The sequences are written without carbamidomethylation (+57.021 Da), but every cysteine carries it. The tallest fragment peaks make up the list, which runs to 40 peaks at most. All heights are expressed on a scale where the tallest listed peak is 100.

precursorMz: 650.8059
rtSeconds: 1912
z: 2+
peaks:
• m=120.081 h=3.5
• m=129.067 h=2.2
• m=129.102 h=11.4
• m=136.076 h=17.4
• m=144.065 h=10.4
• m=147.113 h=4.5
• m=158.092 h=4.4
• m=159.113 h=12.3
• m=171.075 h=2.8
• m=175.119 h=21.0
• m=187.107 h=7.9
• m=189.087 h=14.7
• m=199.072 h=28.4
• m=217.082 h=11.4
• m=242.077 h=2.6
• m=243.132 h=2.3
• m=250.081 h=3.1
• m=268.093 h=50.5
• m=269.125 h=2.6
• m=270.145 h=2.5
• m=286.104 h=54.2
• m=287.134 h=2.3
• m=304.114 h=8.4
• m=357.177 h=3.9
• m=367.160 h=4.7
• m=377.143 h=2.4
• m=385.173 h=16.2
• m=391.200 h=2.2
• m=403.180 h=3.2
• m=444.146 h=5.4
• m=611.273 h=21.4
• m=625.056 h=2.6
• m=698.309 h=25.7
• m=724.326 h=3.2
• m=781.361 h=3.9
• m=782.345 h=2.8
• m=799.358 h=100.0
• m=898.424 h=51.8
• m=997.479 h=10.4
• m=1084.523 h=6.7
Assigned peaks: 175.119 = y(1) +R | 611.273 = y(5) | 698.309 = y(6) +S | 799.358 = y(7) +T | 898.424 = y(8) +V | 997.479 = y(9) +V | 1084.523 = y(10) +S | 217.082 = b(2) +DT | 304.114 = b(3) +S | 403.180 = b(4) +V | 158.092 = y(1)-17 | 287.134 = y(2)-17 | 781.361 = y(7)-18 | 782.345 = y(7)-17 | 199.072 = b(2)-18 | 286.104 = b(3)-18 | 385.173 = b(4)-18 | 189.087 = a(2) | 159.113 = SV-28 internal | 187.107 = SV internal | 136.076 = immonium Y
Proposed sequence: DTSVVTSGSYER
Estimated probability: 99%
Modifications: none
Molecular formula: C53H85N15O23
Mass error: +2.3 ppm
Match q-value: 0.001
Protein match: FAD:protein FMN transferase (apbE, A0A0B7GS75)
Residues: 236-247
Precursor neutral mass: 1299.597 Da
Residues the ladder does not order: D1-T2, G8-E11

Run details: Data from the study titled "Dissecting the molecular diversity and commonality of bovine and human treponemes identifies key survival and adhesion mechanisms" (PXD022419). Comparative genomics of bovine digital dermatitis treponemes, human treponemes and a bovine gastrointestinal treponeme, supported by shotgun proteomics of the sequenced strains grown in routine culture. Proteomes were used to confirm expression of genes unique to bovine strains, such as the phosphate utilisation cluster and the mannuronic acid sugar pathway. Sample details: material: cell pellet. Cleaved with trypsin. Spectra from Q Exactive.